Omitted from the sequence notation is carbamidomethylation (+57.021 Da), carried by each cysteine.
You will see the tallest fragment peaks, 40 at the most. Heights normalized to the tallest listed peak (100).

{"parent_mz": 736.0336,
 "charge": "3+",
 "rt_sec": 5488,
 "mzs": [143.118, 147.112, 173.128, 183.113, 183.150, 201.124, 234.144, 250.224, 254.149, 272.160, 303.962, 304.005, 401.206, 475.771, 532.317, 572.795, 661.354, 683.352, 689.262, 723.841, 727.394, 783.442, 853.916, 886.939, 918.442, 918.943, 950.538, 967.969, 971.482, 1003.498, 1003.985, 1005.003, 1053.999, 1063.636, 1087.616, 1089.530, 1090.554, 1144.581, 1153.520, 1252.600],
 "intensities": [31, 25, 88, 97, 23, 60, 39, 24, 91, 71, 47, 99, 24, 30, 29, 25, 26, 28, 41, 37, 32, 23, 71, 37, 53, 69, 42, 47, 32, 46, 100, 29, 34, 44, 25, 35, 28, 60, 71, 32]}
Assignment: VTAVEFLGHVGGMGIDM[Oxidation]EISK - tentative, 55% or VTAVEFLGHVGGM[Oxidation]GIDMEISK - tentative, 45%
Same sequence; the site is what is uncertain.
Peak identities (first sequence): y1 147.112, a2 173.128, b2-H2O 183.113, b2 201.124, y2 234.144, b3-H2O 254.149, b3 272.160, TAVE internal 401.206, y14^2+ 723.841, y16^2+ 853.916, y17^2+ 918.442, y17^2+ isotope 918.943, y18^2+ 967.969, y19^2+ 1003.498, y20^2+ 1053.999, y11-CH4SO 1089.530, y11 1153.520, y12 1252.600

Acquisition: Derived from Danio rerio. Sample conditions: material: photoreceptor outer segments (retina); genotype: bbs1 knockout; time: adult, 5 months; extract: sucrose gradient enriched outer segments. The proteins were cleaved with trypsin. Acquisition details: instrument Q Exactive HF, fragmentation HCD.